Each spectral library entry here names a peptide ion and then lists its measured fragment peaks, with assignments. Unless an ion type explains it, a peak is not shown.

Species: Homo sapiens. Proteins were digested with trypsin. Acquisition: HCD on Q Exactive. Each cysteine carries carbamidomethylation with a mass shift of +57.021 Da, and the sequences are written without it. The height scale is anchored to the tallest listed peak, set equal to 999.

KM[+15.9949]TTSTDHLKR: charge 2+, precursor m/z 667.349
110.071; 173 "imm(H)"
175.119; 387 "y1+"
212.139; 181 "b2-CH4SO+"
276.137; 61 "b2+"
416.297; 46 "y3+"
553.356; 399 "y4+"
635.348; 999 "precursor-CH4SO++"
658.338; 257 "precursor-H2O++"
658.840; 281 "precursor-NH3++"
717.340; 88 "b7-CH4SO+"
769.422; 70 "y6+"
856.455; 237 "y7+"
957.505; 322 "y8+"
1058.558; 665 "y9+"
1141.585; 271 "y10-CH4SO+"
1159.573; 46 "b10+"
1205.592; 88 "y10+"
Conf.: confident, 99%

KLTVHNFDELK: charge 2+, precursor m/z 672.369
129.102; 999 "y1-H2O+"
130.086; 180 "y1-NH3+"
147.113; 389 "y1+"
242.186; 136 "b2+"
260.197; 336 "y2+"
371.228; 127 "y3-H2O+"
542.773; 164 "b9++"
608.320; 141 "y10++"
765.375; 266 "y6+"
902.434; 569 "y7+"
955.499; 153 "b8+"
1001.503; 220 "y8+"
1084.540; 378 "b9+"
1102.549; 480 "y9+"
1197.625; 199 "b10+"
1215.632; 169 "y10+"
Conf.: confident, 99%

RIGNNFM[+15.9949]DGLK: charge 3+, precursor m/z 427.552
120.081; 999 "imm(F)"
129.102; 266 "y1-H2O+"
130.086; 253 "y1-NH3+"
147.113; 326 "y1+"
242.197; 80 "a2+"
260.197; 57 "y2+"
263.069; 71 "internal-M[+15.9949]D"
270.192; 237 "b2+"
317.218; 240 "y3+"
320.091; 66 "internal-M[+15.9949]DG"
327.214; 162 "b3+"
413.261; 85 "a4+"
432.245; 274 "y4+"
441.256; 460 "b4+"
515.282; 258 "y5-CH4SO+"
527.304; 168 "a5+"
538.272; 186 "b5-NH3+"
555.299; 668 "b5+"
579.279; 284 "y5+"
662.349; 72 "y6-CH4SO+"
685.340; 85 "b6-NH3+"
702.367; 55 "b6+"
726.347; 67 "y6+"
Conf.: confident, 99%